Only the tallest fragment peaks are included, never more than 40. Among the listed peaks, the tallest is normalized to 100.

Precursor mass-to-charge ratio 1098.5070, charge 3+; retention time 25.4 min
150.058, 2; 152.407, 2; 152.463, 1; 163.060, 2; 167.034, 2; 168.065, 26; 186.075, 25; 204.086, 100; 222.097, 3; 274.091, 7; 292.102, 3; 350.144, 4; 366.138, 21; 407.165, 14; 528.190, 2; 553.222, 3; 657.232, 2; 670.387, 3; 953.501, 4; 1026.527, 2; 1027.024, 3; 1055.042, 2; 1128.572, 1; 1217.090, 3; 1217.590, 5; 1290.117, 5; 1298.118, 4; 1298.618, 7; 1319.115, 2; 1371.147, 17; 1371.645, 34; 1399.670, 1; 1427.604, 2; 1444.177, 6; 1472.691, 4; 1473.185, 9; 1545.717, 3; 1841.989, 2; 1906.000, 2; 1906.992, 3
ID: not identified

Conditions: Proteins were proteolysed with trypsin. The technique used to fragment the peptides was HCD.